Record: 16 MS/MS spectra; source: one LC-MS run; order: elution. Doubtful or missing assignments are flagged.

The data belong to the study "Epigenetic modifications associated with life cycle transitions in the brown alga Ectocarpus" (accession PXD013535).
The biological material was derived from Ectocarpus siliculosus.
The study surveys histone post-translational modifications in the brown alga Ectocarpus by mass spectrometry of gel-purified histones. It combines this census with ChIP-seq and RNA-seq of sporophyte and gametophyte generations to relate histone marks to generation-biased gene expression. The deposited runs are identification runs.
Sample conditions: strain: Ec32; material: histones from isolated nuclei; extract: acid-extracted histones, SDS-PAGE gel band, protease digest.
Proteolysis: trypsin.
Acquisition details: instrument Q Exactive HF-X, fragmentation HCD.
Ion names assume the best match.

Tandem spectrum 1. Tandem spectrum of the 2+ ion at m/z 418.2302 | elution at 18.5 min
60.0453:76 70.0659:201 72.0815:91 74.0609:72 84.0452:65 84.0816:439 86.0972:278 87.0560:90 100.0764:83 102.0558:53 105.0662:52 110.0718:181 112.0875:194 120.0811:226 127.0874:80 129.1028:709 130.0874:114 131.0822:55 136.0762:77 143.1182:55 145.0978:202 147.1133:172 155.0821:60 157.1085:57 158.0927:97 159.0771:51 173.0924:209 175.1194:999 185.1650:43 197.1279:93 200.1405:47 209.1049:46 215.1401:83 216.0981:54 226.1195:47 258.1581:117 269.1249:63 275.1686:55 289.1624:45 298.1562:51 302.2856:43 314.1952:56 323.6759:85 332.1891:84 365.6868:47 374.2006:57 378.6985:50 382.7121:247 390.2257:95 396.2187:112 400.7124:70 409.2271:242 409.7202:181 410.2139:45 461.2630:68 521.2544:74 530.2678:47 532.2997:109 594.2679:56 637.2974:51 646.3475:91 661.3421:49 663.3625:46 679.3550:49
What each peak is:
y1 +R: 175.1194
y4++ +AFR: 275.1686
y5++ +N: 332.1891
y6++ +T: 382.7121
b2 +AT: 173.0924
b6: 661.3421
y1-H2O: 157.1085
y1-NH3: 158.0927
y2-NH3: 314.1952
y3-NH3: 461.2630
y4-NH3: 532.2997
y5-NH3: 646.3475
y5-NH3++: 323.6759
y6-NH3++: 374.2006
b2-H2O: 155.0821
b3-H2O: 269.1249
a2: 145.0978
p-H2O++: 409.2271
p-NH3++: 409.7202
internal TN: 216.0981
T immonium: 74.0609
N immonium: 87.0560
R-NH3 immonium: 112.0875
F immonium: 120.0811
First choice: ATNAFRR
Estimated confidence: fair, 70%
Other candidates: none

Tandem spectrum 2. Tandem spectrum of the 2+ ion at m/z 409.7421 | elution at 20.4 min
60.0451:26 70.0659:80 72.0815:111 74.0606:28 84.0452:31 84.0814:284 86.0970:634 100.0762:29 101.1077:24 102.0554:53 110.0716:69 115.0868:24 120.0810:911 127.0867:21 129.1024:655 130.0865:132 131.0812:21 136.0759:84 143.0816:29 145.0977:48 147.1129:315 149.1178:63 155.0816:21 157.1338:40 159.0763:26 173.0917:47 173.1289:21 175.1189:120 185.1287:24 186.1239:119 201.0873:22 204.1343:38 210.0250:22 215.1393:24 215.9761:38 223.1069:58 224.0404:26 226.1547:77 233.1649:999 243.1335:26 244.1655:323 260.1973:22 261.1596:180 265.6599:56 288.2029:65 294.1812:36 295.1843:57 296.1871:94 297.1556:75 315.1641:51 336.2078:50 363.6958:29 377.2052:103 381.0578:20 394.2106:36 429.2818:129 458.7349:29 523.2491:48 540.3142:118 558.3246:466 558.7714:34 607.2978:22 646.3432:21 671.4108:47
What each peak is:
y1 +K: 147.1129
y2 +P: 244.1655
y4 +GK: 429.2818
y5 +E: 558.3246
y6 +I: 671.4108
y6++: 336.2078
b2 +FI: 261.1596
y1-H2O: 129.1024
y1-NH3: 130.0865
y2-H2O: 226.1547
y5-H2O: 540.3142
a2: 233.1649
internal GK: 186.1239
internal IE-CO: 215.1393
internal IE: 243.1335
internal EGK-H2O: 297.1556
internal EGK: 315.1641
P immonium: 70.0659
E-H2O immonium: 84.0452
K-NH3 immonium: 84.0814
L/I immonium: 86.0970
K immonium: 101.1077
E immonium: 102.0554
F immonium: 120.0810
First choice: FIEGKPK
Estimated confidence: fair, 80%
Other candidates: none

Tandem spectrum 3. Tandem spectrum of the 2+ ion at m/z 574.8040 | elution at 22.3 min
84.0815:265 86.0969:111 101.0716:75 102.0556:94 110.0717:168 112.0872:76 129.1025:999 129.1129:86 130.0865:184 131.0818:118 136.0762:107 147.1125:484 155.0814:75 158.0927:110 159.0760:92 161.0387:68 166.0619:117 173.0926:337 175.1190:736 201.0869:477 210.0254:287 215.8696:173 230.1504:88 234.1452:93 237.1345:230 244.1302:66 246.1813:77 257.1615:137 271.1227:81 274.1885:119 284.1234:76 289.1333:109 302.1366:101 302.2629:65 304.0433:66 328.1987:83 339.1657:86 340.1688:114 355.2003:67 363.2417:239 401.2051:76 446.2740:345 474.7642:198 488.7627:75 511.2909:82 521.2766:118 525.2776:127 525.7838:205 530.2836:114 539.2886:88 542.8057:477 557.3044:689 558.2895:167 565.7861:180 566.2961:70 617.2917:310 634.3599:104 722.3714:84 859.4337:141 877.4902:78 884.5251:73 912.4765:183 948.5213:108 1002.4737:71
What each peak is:
y1 +K: 147.1125
y2 +V: 246.1813
y4 +M[Oxidation]Q: 521.2766
y5 +I: 634.3599
y7 +DK: 877.4902
y8 +A: 948.5213
y8++: 474.7642
y9++ +E: 539.2886
b2 +AE: 201.0869
y1-H2O: 129.1025
y1-NH3: 130.0865
y8-CH4SO: 884.5251
y9-H2O++: 530.2836
a2: 173.0926
a3: 244.1302
p-CH4SO++: 542.8057
p-NH3++: 566.2961
K-NH3 immonium: 84.0815
L/I immonium: 86.0969
Q immonium: 101.0716
E immonium: 102.0556
First choice: AEADKIM[Oxidation]QVK
Estimated confidence: good, 90%
Other candidates: none

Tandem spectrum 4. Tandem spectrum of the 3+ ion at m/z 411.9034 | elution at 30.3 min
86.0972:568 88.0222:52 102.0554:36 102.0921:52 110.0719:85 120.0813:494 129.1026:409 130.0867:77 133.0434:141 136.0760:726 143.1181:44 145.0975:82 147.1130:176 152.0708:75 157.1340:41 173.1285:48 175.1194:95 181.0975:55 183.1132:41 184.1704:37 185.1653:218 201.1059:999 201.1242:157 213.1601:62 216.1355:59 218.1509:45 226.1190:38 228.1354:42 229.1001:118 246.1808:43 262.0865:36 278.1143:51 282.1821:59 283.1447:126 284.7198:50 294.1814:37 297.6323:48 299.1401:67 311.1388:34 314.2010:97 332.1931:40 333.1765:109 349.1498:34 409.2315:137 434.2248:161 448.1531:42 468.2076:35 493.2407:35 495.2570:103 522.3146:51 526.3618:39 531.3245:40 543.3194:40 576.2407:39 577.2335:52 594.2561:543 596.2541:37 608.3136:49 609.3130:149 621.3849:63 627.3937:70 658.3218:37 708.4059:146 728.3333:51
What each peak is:
y1 +K: 147.1130
y2 +A: 218.1509
y3 +N: 332.1931
y4++ +V: 216.1355
y1-H2O: 129.1026
y1-NH3: 130.0867
y2-NH3: 201.1242
b3-H2O: 226.1190
a2: 145.0975
L/I immonium: 86.0972
F immonium: 120.0813
First choice: ATAIGKNFVNAK
Estimated confidence: tentative, 45%
Other candidates: none

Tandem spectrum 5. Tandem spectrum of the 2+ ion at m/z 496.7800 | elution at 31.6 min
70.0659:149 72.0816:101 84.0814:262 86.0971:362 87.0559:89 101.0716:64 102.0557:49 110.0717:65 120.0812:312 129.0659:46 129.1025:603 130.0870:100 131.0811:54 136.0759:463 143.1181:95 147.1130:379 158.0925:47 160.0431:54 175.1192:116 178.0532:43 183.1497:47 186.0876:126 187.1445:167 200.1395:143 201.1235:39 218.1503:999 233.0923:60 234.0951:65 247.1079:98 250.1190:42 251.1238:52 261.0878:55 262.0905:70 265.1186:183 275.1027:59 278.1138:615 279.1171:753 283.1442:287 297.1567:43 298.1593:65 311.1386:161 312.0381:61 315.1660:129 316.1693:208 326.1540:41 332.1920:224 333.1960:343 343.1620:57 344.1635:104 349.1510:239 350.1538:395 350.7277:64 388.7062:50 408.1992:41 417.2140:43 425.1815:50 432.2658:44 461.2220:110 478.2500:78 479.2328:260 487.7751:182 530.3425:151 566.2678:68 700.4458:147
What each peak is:
y1 +K: 147.1130
y4 +NIR: 530.3425
y6 +GI: 700.4458
y6++: 350.7277
y1-H2O: 129.1025
y1-NH3: 130.0870
b2-H2O: 275.1027
a1: 102.0557
a2: 265.1186
p-H2O++: 487.7751
K-NH3 immonium: 84.0814
L/I immonium: 86.0971
N immonium: 87.0559
Y immonium: 136.0759
First choice: EYGINIRK
Estimated confidence: fair, 70%
Other candidates: none

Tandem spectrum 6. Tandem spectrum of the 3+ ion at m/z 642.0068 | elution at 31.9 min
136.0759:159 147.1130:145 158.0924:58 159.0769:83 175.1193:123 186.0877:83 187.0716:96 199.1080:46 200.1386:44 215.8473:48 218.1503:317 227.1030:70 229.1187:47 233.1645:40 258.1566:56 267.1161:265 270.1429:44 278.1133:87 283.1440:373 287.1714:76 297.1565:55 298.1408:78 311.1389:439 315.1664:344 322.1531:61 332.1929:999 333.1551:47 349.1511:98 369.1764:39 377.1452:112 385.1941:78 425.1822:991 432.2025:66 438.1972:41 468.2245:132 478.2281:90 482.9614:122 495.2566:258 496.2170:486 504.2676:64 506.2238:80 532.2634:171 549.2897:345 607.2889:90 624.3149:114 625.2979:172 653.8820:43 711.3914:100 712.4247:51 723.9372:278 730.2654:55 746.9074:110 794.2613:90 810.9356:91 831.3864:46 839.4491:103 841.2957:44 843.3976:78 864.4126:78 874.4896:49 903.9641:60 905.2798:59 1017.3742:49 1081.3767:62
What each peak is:
y4: 432.2025
y11++: 607.2889
b11++: 653.8820
b12++ +D: 711.3914
b13++ +A: 746.9074
b14++ +Q: 810.9356
b15++ +G: 839.4491
b16++ +E: 903.9641
y2-H2O: 229.1187
Y immonium: 136.0759
First choice: LRQQGKPHVYVDAQGEV
Estimated confidence: good, 85%
Other candidates: none
Taxon: Ectocarpus siliculosus

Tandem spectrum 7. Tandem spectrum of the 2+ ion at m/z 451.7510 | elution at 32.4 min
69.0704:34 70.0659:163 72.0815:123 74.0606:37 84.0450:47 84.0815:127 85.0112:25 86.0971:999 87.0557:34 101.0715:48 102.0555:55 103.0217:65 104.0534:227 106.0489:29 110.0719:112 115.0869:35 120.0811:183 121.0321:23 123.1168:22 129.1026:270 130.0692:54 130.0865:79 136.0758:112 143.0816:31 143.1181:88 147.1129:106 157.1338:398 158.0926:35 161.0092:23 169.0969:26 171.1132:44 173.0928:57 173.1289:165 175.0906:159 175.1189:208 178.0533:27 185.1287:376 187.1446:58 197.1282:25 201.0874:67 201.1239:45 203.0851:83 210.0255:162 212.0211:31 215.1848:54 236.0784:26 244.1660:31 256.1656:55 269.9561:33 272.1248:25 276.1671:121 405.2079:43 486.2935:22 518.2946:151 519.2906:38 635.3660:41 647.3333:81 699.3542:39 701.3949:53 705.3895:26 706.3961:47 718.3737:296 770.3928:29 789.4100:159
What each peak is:
y1 +R: 175.1189
y2 +T: 276.1671
y3 +E: 405.2079
y4 +L: 518.2946
y5 +E: 647.3333
y6 +A: 718.3737
y7 +A: 789.4100
b2 +IA: 185.1287
b3 +A: 256.1656
y1-NH3: 158.0926
a2: 157.1338
internal AA-CO: 115.0869
internal AA: 143.0816
internal AE-CO: 173.0928
internal AE: 201.0874
internal AAE: 272.1248
T immonium: 74.0606
E-H2O immonium: 84.0450
L/I immonium: 86.0971
E immonium: 102.0555
First choice: IAAELETR
Estimated confidence: firm, 98%
Other candidates: none
Taxon: Ectocarpus siliculosus

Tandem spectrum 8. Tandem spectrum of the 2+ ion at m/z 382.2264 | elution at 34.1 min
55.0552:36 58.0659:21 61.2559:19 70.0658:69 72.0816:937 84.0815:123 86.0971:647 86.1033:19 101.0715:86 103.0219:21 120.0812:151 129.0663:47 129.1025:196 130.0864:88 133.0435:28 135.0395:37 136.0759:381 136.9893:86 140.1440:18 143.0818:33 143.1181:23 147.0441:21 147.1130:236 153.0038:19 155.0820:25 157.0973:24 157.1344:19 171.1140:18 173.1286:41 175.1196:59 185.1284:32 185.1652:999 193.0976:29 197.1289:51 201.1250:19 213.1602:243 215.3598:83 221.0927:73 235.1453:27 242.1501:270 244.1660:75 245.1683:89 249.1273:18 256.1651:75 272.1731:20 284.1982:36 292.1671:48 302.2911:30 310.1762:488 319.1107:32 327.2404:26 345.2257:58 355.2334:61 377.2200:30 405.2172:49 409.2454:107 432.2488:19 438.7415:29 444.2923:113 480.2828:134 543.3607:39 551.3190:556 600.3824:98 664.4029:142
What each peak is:
y1 +R: 175.1196
y3 +AV: 345.2257
y4 +V: 444.2923
y5 +V: 543.3607
y6 +G: 600.3824
b2 +YG: 221.0927
a2: 193.0976
a3: 292.1671
internal GVV: 256.1651
V immonium: 72.0816
Y immonium: 136.0759
First choice: YGVVAVR
Estimated confidence: fair, 80%
Other candidates: none
Probably co-isolated: VLAAVYK/2 at m/z 382.24, with y1 147.1130, b2 213.1602, b3 284.1982, y2 310.1762, b4 355.2334, y3 409.2454, y4 480.2828, y5 551.3190, y6 664.4029

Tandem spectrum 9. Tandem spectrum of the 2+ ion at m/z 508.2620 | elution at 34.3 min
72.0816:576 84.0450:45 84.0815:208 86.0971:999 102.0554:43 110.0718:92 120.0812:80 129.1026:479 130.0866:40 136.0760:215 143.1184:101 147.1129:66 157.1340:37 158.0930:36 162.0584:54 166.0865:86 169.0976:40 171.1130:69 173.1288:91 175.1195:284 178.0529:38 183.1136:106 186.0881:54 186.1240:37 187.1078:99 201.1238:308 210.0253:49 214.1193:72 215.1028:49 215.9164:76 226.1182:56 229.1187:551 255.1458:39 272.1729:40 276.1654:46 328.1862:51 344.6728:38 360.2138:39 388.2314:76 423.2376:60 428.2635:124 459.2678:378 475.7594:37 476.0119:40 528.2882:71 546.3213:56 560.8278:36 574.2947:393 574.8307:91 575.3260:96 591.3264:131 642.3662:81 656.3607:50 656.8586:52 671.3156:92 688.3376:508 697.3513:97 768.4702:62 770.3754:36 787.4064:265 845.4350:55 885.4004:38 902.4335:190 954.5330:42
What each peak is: none made
First choice: unassigned

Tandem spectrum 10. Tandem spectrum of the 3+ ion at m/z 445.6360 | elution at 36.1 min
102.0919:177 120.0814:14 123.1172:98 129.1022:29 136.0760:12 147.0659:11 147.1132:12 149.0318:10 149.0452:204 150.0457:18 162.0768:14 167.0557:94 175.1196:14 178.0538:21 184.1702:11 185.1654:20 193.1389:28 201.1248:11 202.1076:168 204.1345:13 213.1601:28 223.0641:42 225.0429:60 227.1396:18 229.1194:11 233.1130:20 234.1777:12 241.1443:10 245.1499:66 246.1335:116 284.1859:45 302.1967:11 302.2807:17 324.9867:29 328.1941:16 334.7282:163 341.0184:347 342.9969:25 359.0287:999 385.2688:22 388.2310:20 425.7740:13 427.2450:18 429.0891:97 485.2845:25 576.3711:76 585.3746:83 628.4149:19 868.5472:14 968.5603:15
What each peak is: none made
First choice: no confident match

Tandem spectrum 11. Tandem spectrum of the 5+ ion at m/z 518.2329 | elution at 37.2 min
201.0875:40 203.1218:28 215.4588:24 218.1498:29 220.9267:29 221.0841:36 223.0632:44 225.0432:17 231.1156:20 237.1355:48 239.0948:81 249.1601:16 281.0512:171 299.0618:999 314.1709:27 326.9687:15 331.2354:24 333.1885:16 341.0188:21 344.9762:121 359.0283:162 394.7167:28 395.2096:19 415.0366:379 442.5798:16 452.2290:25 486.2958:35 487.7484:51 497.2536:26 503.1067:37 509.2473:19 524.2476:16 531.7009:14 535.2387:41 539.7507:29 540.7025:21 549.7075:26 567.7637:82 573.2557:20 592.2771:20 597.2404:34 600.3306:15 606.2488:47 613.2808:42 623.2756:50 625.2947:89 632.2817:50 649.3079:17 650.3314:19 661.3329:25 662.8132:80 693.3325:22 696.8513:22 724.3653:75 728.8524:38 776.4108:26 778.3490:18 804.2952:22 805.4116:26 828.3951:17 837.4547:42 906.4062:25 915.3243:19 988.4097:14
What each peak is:
y9++: 452.2290
y10++ +A: 487.7484
First choice: ATPEEDGGGGDAVVDAGDAETDGLVGGR
Estimated confidence: speculative, 35%
Other candidates: DLVGGYMTYADNGQM[Oxidation]NARAGVFGY selected as M+1, speculative, 5%
Different peptides fit this precursor.

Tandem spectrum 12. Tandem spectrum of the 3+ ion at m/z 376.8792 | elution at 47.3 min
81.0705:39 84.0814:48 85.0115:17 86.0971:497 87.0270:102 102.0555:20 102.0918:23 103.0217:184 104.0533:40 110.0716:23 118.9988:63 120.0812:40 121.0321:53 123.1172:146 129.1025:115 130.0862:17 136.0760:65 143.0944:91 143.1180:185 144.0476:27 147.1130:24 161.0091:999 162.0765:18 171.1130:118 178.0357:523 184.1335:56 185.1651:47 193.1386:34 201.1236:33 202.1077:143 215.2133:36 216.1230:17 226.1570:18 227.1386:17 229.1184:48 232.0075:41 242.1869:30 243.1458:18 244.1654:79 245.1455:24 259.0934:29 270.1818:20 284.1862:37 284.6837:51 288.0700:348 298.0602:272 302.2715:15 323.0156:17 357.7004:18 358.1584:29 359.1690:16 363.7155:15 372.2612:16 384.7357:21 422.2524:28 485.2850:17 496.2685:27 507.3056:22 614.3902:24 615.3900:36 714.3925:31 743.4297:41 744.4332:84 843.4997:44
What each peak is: none made
First choice: no peptide assigned

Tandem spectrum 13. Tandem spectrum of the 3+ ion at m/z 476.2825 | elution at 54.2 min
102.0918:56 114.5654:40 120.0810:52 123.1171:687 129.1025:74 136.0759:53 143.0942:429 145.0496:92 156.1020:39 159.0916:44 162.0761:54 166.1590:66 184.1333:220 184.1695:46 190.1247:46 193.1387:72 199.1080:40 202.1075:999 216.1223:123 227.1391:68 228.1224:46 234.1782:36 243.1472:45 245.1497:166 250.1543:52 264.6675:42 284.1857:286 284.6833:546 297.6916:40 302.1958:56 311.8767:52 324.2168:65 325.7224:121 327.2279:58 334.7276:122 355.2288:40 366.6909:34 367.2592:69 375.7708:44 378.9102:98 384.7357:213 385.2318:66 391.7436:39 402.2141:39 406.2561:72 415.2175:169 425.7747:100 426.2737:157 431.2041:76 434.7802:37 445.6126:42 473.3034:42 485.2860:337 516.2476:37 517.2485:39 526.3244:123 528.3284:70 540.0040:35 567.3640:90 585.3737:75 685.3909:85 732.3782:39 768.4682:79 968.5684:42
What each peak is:
Y immonium: 136.0759
W immonium: 159.0916
First choice: WYIHIAAIKGVR
Estimated confidence: tentative, 55%
Other candidates: QAVSLLNRIVGEK, speculative, 10%
Different peptides fit this precursor.

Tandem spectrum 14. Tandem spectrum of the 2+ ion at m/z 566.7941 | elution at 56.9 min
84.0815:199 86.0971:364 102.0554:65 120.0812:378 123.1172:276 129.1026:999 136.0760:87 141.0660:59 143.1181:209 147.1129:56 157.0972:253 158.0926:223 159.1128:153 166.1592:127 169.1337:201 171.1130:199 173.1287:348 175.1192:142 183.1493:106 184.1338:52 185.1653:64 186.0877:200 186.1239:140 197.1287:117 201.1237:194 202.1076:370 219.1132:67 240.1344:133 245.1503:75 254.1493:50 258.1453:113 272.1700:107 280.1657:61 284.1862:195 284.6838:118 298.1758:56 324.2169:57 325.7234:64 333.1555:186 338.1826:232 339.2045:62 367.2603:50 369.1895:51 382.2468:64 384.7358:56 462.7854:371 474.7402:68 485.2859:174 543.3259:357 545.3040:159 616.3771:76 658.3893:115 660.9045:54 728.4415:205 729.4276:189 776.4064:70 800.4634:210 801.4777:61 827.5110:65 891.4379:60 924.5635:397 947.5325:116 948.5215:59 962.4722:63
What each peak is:
y1 +R: 175.1192
y6: 616.3771
y7 +C[Carbamidomethyl]: 776.4064
y8 +D: 891.4379
y9 +A: 962.4722
b2 +GL: 171.1130
y1-NH3: 158.0926
a2: 143.1181
L/I immonium: 86.0971
First choice: GLADC[Carbamidomethyl]ASGILR
Estimated confidence: fair, 80%
Other candidates: none
Probably co-isolated: GVTVIDM[Oxidation]KSPISVPVGKPTLGR/4 at m/z 567.58, with b2 157.0972, b3 258.1453, y5 543.3259, y7 728.4415, y8 827.5110, y9 924.5635

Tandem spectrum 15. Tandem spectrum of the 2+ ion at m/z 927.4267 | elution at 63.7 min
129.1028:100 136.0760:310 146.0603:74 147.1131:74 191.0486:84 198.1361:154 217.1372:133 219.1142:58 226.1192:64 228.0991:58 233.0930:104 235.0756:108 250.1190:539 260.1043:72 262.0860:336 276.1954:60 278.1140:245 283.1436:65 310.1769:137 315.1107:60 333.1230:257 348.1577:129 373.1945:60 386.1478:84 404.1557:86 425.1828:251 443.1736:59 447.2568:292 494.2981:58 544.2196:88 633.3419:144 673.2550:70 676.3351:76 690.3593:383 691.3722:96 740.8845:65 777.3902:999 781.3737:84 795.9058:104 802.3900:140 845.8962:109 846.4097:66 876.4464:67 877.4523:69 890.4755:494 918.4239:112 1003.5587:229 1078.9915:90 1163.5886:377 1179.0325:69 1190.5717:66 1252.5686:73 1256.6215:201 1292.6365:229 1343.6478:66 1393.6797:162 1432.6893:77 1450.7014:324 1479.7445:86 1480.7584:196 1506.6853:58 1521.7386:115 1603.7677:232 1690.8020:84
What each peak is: none made
First choice: unknown

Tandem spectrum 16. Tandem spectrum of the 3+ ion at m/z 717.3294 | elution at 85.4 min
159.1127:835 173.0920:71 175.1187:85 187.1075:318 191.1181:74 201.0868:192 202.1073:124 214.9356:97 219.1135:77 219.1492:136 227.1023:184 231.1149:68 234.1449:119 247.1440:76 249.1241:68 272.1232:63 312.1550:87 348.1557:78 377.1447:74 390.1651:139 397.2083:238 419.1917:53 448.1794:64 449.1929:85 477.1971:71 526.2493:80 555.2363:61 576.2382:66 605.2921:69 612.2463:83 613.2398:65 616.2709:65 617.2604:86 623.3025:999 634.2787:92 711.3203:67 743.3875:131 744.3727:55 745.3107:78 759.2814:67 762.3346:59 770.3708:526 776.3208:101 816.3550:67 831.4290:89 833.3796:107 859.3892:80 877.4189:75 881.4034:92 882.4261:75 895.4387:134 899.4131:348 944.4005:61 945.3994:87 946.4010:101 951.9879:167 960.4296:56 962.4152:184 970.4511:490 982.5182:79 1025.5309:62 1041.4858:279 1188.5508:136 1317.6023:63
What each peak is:
y1 +R: 175.1187
y7: 762.3346
y9 +AE: 962.4152
y10++ +F: 555.2363
b8: 1041.4858
b9 +F: 1188.5508
y6-NH3: 616.2709
y7-NH3: 745.3107
y9-H2O: 944.4005
y9-NH3: 945.3994
y11-NH3++: 612.2463
a2: 249.1241
p-H2O+++: 711.3203
y9-NH3 13C: 946.4010
First choice: EFSR[Methyl]YRGMFAEEQTGGDR
Estimated confidence: speculative, 30%
Other candidates: EFSRYR[Methyl]GMFAEEQTGGDR, speculative, 30%
Positional isomers that this scan does not fully resolve.